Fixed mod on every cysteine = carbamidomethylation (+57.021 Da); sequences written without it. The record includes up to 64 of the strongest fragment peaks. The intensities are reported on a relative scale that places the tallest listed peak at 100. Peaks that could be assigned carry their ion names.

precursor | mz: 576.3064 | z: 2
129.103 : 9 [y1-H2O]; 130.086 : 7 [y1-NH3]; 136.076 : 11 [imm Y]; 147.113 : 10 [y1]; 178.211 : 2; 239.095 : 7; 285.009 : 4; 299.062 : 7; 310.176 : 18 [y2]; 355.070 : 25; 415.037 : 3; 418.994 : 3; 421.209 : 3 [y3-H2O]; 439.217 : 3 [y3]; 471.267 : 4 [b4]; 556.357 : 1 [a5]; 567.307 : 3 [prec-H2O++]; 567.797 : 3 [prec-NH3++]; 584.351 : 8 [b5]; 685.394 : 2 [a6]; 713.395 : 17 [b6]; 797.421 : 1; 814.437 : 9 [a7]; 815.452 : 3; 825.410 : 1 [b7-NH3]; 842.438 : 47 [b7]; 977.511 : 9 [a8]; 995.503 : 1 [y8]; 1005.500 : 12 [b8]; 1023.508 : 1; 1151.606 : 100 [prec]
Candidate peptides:
1) RSLNLEEYK | confident, 99%
Mods: none | Precursor error: +0.0 ppm | Intensity explained: 83% | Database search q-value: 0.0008 | From protein: Uncharacterized protein LOC113505199 isoform X1 (LOC113505199, A0A7E5WTH6) | Position in protein: 1591-1599 | Neutral mass: 1150.598 Da | Order taken from the database: S2-N4

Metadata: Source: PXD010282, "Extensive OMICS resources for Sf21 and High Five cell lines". Species in the dataset: Spodoptera frugiperda and Trichoplusia ni. Sample details: strain: High Five; material: cells; extract: tryptic peptides, high pH reversed-phase prefractionated; method: MaxQuant Andromeda peak list, HCD FTMS. The enzyme used for digestion was trypsin. Multiply charged fragments may be listed at their singly charged m/z, since the data were charge-deconvoluted.